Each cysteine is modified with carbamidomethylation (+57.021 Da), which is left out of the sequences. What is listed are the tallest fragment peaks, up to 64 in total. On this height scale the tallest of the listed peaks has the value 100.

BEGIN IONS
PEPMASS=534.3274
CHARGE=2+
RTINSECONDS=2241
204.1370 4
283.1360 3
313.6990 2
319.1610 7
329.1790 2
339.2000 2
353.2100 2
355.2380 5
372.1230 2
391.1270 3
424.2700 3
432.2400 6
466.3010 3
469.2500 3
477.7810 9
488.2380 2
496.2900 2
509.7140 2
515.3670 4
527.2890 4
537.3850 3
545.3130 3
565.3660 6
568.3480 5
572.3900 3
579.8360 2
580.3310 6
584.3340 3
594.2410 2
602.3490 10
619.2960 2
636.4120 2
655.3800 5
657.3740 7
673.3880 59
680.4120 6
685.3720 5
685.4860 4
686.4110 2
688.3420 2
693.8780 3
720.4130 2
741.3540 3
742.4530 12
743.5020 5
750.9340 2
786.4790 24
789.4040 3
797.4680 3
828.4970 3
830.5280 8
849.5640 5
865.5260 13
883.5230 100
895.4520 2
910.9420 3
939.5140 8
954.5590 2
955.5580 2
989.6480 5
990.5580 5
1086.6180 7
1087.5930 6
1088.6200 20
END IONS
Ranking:
1) IAPIAGIIN(+0.98)GK [0.98]
Modifications: deamidation on N9; Chemical formula: C49H86N12O14; Theoretical neutral mass: 1066.6386 Da; Precursor error: +1.5 ppm; Backbone bonds with an ion: 8 of 10; Neutral mass: 1066.640 Da; Residues whose order the peaks leave open: G6-I7, G10-K11
Interpreted peaks: y(2) (204.14); y(3) (319.16); y(4) (432.24); y(6) (602.35); y(7) (673.39); y(8) (786.48); y(9) (883.52); y(10) (954.56); y(10)^2 (477.78); b(5) (466.30); b(7) (636.41); int(PIAG) (339.20); int(PIAGII) (565.37); y(10)+i (955.56)

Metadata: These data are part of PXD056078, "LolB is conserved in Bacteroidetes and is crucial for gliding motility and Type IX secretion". The sample originates from Flavobacterium johnsoniae. Proteins were proteolysed with trypsin. Acquisition was done on timsTOF Pro.